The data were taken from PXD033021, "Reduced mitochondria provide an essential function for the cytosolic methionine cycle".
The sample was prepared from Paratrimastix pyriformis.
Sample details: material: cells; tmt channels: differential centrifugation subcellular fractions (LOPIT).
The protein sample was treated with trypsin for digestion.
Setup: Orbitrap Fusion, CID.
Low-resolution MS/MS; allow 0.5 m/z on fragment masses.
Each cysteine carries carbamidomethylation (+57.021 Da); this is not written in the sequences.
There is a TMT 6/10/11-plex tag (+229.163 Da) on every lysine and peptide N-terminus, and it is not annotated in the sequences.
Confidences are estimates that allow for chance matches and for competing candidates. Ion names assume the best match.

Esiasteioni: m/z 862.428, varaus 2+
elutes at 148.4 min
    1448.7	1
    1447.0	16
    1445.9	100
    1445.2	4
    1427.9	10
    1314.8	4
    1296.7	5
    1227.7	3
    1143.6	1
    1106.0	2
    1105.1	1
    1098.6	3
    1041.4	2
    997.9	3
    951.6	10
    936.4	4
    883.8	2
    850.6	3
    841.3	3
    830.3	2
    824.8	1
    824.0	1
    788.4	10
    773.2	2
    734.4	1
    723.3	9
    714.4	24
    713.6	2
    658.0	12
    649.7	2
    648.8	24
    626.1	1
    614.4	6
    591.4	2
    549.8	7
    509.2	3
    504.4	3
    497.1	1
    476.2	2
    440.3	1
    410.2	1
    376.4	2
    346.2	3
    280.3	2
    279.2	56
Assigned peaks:
- y2, 279.2
- y3, 410.2
- y6, 773.2
- b6, 788.4
- y7, 936.4
- b7, 951.6
- b8, 1098.6
- b9, 1227.7
- b10-H2O, 1296.7
- b10, 1314.8
- b11-H2O, 1427.9
- b11, 1445.9
- b11 isotope, 1447.0
Peptide: VSATSIYFESMPY (0.99)
Modified residues: only the fixed ones | Calculated monoisotopic mass: 1722.8378 Da | Bonds covered: 6 of 12 | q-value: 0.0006 | Protein: Serine hydroxymethyltransferase (PAPYR_1430, M4QUY1) | Taxon: Paratrimastix pyriformis | Neutral mass: 1722.841 Da | Peptide ends: one end was not made by the enzyme | Order not fixed by the main ion series: V1-I6, P12-Y13